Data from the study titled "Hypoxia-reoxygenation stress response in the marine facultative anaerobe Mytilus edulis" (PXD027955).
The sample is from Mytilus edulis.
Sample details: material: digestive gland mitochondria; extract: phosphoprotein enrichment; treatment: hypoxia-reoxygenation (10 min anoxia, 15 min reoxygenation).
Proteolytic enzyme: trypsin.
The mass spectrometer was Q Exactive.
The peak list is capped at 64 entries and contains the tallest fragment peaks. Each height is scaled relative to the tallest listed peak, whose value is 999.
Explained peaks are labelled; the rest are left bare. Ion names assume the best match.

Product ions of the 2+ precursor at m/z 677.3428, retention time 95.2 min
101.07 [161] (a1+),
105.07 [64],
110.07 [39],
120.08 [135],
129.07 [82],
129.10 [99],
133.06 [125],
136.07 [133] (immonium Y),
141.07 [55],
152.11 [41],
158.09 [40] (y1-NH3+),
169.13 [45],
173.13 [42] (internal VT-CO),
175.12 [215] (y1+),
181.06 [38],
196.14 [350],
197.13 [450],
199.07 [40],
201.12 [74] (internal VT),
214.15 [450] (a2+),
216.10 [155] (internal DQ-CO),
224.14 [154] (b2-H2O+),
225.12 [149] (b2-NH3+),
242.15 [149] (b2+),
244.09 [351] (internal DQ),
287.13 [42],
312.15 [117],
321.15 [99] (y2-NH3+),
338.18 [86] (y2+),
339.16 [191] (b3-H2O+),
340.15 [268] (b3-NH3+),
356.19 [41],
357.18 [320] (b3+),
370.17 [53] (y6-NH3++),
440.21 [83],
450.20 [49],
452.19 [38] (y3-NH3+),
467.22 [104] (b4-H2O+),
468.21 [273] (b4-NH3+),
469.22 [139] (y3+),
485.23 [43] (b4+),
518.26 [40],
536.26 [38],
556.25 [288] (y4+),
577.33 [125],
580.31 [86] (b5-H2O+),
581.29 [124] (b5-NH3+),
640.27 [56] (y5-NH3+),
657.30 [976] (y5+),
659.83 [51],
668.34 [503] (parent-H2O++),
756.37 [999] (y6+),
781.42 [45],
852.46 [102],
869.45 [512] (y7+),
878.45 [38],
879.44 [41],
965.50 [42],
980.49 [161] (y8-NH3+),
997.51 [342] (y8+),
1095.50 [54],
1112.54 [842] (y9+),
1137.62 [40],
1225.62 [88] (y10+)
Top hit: QLDQLVTSMYR 0.99
Mods: none | Elemental formula: C58H96N16O19S | Calculated monoisotopic mass: 1352.6758 Da | Bonds covered: 10 of 10 | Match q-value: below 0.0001 | Source protein: DUOX (MEDL_49121, A0A8S3TS27) | Position in protein: 421-431